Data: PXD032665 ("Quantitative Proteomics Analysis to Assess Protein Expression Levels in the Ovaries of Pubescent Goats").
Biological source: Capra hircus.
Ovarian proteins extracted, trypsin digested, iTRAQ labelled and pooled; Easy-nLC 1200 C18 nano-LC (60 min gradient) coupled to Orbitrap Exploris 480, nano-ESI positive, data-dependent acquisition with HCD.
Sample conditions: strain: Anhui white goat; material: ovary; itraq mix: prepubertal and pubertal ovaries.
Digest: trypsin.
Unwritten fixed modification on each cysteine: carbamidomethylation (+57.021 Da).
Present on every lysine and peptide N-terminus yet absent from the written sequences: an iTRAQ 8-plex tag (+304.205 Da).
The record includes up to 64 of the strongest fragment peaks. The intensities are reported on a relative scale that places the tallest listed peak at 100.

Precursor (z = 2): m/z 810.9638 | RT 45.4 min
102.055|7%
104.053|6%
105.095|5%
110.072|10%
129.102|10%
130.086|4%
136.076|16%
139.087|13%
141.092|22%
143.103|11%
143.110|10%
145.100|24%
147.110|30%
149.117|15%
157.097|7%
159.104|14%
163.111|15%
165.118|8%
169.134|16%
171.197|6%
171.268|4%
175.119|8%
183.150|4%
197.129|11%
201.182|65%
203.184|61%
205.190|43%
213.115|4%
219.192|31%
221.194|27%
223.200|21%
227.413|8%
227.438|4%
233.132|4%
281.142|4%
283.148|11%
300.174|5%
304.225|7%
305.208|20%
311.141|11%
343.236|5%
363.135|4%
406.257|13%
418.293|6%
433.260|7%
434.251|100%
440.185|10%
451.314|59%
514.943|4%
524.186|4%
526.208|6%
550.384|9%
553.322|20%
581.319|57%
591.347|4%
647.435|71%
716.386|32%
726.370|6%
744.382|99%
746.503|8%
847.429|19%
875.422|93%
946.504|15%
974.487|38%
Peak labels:
451.314 → y1
550.384 → y2
647.435 → y3
746.503 → y4
434.251 → b1
581.319 → b2
744.382 → b3
875.422 → b4
974.487 → b5
726.370 → b3-H2O
406.257 → a1
553.322 → a2
716.386 → a3
847.429 → a4
169.134 → internal VP-CO
197.129 → internal VP
102.055 → imm E
104.053 → imm M
136.076 → imm Y
305.208 → whole tag
Proposed sequence: EFYMVPVK
How sure: confident
Lower-ranked matches: none in contention
Modified residues: only the fixed ones | Formula: C63[13C]14H121N15[15N]2O18S | Bond coverage: 7 of 7 | From protein: Synaptopodin-2 (SYNPO2, A0A452FLZ7) | Residues: 130-137 | Precursor neutral mass: 1619.913 Da | Order taken from the database: none